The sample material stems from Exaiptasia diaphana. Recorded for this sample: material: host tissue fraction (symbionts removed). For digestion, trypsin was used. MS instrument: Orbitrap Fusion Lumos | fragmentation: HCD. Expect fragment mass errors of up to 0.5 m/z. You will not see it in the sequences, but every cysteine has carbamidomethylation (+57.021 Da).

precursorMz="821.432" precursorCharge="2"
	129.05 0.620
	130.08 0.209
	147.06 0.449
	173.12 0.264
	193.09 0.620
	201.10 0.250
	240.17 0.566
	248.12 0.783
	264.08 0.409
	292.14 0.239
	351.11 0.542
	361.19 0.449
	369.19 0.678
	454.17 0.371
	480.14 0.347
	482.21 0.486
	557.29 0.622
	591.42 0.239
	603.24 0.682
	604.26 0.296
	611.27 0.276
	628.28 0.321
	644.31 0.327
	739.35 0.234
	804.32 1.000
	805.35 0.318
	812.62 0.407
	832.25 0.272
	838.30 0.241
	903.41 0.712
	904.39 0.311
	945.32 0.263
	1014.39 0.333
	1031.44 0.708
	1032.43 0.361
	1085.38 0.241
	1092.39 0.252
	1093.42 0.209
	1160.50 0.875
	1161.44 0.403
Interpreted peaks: 147.06: y1; 248.12: y2; 361.19: y3; 557.29: y5; 644.31: y6; 804.32: y7; 903.41: y8; 1031.44: y9; 1160.50: y10; 240.17: b2; 369.19: b3; 482.21: b4; 611.27: b5; 739.35: b6; 838.30: b7; 1085.38: b9; 129.05: y1-H2O; 351.11: b3-H2O; 454.17: a4; 812.62: precursor-H2O++; 805.35: y7 isotope; 904.39: y8 isotope; 1032.43: y9 isotope; 1161.44: y10 isotope
First choice: [Gln->pyro-Glu]-QKEIEQVCSPVITK [99%]
PTMs: cyclisation to pyroglutamate on the N-terminus | Elemental formula: C71H120N18O24S | Share of listed intensity explained: 70% | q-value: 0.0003 | Observed mass: 1640.849 Da | Residues the ladder does not order: Q1-K2, P10-V11